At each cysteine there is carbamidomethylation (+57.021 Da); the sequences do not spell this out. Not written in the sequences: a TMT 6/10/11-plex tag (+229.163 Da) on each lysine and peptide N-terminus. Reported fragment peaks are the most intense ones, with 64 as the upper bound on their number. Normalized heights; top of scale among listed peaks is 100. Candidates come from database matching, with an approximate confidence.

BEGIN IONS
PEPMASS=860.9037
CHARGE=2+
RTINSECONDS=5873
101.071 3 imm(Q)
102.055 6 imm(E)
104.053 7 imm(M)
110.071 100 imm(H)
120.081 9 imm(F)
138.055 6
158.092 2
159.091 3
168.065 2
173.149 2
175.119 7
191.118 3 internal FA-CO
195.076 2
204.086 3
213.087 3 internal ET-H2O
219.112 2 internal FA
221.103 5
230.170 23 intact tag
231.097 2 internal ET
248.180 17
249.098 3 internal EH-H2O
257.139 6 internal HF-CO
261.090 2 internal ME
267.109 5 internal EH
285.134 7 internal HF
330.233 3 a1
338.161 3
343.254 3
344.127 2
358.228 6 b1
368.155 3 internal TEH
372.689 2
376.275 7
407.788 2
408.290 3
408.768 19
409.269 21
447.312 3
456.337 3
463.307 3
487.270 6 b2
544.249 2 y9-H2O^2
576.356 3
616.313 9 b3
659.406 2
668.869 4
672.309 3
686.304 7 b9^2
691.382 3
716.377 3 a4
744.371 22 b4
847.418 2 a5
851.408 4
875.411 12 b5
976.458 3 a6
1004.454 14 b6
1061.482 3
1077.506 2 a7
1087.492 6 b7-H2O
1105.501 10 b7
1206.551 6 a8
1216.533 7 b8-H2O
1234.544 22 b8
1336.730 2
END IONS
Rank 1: QEEQMETEHFAL
ID confidence: 99%
Formula: C71[13C]4H114N17[15N]O26S; Protein: PC4 and SFRS1-interacting protein (Psip1, A2BI12); Location: 316-327; Precursor neutral mass: 1719.793 Da; Residues the ladder does not order: F10-L12

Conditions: The sample was taken from Mus musculus. Recorded for this sample: material: primary lung fibroblasts; tmt channels: control, hypoosmotic, hyperosmotic, low temperature, high temperature (duplicates) mixed in one run. Proteolysis: trypsin. The mass spectrometer used was Q Exactive, with HCD as the fragmentation method.